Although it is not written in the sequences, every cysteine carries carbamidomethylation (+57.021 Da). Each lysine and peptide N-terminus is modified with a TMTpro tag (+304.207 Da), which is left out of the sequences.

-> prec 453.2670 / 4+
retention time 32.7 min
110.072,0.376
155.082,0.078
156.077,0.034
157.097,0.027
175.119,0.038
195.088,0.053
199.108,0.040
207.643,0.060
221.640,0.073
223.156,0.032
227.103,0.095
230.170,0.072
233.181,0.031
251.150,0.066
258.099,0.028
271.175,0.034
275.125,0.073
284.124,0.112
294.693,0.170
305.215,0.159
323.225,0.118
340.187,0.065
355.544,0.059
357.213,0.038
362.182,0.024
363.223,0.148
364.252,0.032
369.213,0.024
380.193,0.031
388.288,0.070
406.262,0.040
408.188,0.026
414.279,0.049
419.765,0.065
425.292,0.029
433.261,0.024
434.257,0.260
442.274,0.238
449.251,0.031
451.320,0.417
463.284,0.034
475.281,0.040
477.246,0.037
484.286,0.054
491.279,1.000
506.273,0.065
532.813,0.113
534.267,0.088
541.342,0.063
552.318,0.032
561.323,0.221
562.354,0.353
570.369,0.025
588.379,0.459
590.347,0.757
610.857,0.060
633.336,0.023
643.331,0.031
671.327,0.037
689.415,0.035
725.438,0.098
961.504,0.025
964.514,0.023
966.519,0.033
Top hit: EGVVGPELHHK (99%)
Molecular formula: C69[13C]14H134N18[15N]4O22; Bonds covered: 10 of 10; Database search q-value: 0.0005; From protein: Plectin (PLEC, Q15149); Residues: 2893-2903; Taxon: Homo sapiens
Explained peaks: {"Imm-H": 110.07, "internal GP": 155.08, "internal GV": 157.10, "internal PE-CO": 199.11, "internal LH-CO": 223.16, "internal PE": 227.10, "internal LH": 251.15, "internal HH": 275.13, "internal GPE": 284.12, "y2^2": 294.69, "intact tag": 305.22, "internal PEL": 340.19, "y6^3": 355.54, "internal ELH-H2O": 362.18, "y3^2": 363.22, "internal ELH": 380.19, "a1": 406.26, "y4^2": 419.77, "b1": 434.26, "y1": 451.32, "a2": 463.28, "y5-H2O^2": 475.28, "internal PELH": 477.25, "y5^2": 484.29, "b2": 491.28, "y6^2": 532.81, "y7-H2O^2": 552.32, "y7^2": 561.32, "a3": 562.35, "y2-H2O": 570.37, "y2": 588.38, "b3": 590.35, "y8^2": 610.86, "b4": 689.42, "y3": 725.44}

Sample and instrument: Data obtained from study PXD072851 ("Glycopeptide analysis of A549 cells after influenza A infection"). Sample details: organism: Homo sapiens; influenza A virus; strain: A549; material: cells; fraction: F14. Proteolysis was carried out with trypsin. The spectra were recorded with HCD fragmentation.